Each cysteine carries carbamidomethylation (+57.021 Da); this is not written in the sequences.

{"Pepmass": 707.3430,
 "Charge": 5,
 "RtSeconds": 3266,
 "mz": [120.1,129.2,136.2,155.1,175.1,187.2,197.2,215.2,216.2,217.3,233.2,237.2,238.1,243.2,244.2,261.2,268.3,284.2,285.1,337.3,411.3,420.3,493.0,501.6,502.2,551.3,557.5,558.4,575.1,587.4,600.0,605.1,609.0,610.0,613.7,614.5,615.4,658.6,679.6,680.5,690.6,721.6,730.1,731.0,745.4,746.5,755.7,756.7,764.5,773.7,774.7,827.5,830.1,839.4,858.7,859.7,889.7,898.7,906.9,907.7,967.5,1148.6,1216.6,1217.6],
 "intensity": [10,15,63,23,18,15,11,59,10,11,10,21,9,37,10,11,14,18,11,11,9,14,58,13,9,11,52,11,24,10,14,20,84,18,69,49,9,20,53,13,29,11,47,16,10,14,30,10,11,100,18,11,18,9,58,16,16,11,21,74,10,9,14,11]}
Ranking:
  EIYPN[Deamidated]GTETHTYVDVPGLSTMLEGASRPGHFR (35%)
  another sequence or form (65%)
Observed mass: 3531.679 Da
Annotation:
120.1 → Imm-F
136.2 → Imm-Y
175.1 → y1
215.2 → a2
243.2 → b2
493.0 → y9^2
557.5 → y10^2
679.6 → y12^2
730.1 → y13^2
773.7 → y14^2
830.1 → y15^2
839.4 → y7-17
858.7 → y16^2
906.9 → y17^2
967.5 → y9-17

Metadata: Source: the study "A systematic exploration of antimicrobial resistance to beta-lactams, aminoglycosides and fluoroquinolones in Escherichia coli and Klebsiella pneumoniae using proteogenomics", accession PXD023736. Derived from Escherichia coli. Experimental condition: material: cell pellet; medium: Mueller-Hinton II broth; time: overnight culture. The proteins were cleaved with trypsin. Spectra were acquired by HCD fragmentation; the instrument was Orbitrap Fusion Lumos. Fragment tolerance: 0.5 m/z.